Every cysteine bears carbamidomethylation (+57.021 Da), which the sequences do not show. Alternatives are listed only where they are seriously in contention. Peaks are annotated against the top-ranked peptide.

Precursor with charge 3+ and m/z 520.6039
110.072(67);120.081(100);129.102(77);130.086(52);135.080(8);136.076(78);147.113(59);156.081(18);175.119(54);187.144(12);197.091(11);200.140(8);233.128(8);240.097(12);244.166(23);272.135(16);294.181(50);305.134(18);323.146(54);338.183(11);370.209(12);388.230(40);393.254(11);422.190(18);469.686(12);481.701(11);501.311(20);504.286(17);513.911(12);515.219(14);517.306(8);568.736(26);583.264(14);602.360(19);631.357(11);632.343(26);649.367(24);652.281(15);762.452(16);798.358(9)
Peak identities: 120.081 is immonium F, 136.076 is immonium Y, 129.102 is y1-H2O+, 110.072 is immonium H, 147.113 is y1+, 323.146 is b3+, 130.086 is y1-NH3+, 294.181 is y2+, 632.343 is y5-NH3+, 649.367 is y5+, 305.134 is b3-H2O+, 504.286 is y4-NH3+, 762.452 is y6+, 652.281 is b6-H2O+, 583.264 is b5+, 370.209 is internal QLQ, 393.254 is y3+, 798.358 is b7+
Suggested sequence: ANHPYSQLQQVFK, near certain
Monoisotopic mass: 1558.7892 Da; Explained intensity: 65%; Backbone bonds with an ion: 7 of 12; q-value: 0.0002; Precursor neutral mass: 1558.790 Da

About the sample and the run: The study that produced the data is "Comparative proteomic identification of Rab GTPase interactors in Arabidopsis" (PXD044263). Origin (species): Arabidopsis thaliana. Sample details: strain: Col-0; material: roots; treatment: naphthyl acetic acid; dose: 5 µM; time: 3 days after treatment (17 days growth); medium: 0.3x Murashige and Skoog, 1% sucrose, liquid; extract: anti-GFP co-immunoprecipitation of crosslinked microsomes. Proteins were subjected to digestion with trypsin. MS/MS acquired on Q Exactive.